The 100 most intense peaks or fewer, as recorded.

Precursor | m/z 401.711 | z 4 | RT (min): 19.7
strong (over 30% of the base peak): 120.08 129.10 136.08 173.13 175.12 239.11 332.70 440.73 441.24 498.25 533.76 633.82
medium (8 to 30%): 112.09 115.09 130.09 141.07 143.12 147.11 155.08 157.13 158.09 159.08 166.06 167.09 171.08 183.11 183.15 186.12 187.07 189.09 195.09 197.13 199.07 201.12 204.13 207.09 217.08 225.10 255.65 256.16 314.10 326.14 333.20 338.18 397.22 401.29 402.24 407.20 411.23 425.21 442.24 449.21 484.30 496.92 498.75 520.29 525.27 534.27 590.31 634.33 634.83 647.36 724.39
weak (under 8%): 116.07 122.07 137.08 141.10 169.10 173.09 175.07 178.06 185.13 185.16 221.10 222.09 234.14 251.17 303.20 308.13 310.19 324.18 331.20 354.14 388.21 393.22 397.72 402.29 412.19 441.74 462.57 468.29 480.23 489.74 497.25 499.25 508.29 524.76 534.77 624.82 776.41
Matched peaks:
| m/z | ion |
|---|---|
| 440.73 | y7 2+ |
| 175.12 | y1 |
| 136.08 | immonium Y |
| 633.82 | y11 2+ |
| 239.11 | TH internal |
| 441.24 | y7 2+ 13C |
| 332.70 | y5 2+ |
| 498.25 | y8 2+ |
| 533.76 | y9 2+ |
| 173.13 | a2 |
| 634.33 | y11 2+ 13C |
| 338.18 | b3 |
| 647.36 | y5-NH3 |
| 484.30 | y4-NH3 |
| 534.27 | y9 2+ 13C |
| 498.75 | y8 2+ 13C |
| 201.12 | b2 |
| 397.22 | y6 2+ |
| 333.20 | y5 2+ 13C |
| 590.31 | y10 2+ |
| 634.83 | y11 2+ 13C2 |
| 157.13 | IA-CO internal |
| 225.10 | HS internal |
| 326.14 | THS internal |
| 199.07 | SE-H2O internal |
| 189.09 | SE-CO internal |
| 217.08 | SE internal |
| 407.20 | b4-H2O |
| 520.29 | b5-H2O |
| 425.21 | b4 |
| 183.11 | b2-H2O |
| 158.09 | y1-NH3 |
| 112.09 | immonium R-NH3 |
| 207.09 | HS-H2O internal |
| 159.08 | AD-CO internal |
| 187.07 | AD internal |
| 534.77 | y9 2+ 13C2 |
| 441.74 | y7 2+ 13C2 |
| 524.76 | y9-H2O 2+ |
| 221.10 | TH-H2O internal |
| 185.13 | IA internal |
| 308.13 | THS-H2O internal |
| 324.18 | y5-NH3 2+ |
| 499.25 | y8 2+ 13C2 |
| 251.17 | y4 2+ |
| 624.82 | y11-H2O 2+ |
| 397.72 | y6 2+ 13C |
| 388.21 | y6-H2O 2+ |
| 310.19 | a3 |
| 137.08 | immonium Y 13C |
| 776.41 | y6-NH3 |
Rank 1: VTHSIADSEYGIRR (99%)
Modified residues: none; Molecular formula: C68H110N22O23; Monoisotopic mass: 1602.8114 Da; Share of listed intensity explained: 62%; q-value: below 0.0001; Organism: Phaeodactylum tricornutum; Neutral mass: 1602.815 Da

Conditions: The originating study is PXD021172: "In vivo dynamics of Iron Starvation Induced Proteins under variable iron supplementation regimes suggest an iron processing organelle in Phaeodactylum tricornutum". Sample origin: Phaeodactylum tricornutum. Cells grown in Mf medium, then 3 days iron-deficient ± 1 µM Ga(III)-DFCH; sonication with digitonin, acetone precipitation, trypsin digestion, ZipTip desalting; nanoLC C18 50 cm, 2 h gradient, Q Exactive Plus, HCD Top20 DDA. Conditions of this sample: material: cells. Protease: trypsin. The measurements were made on Q Exactive Plus.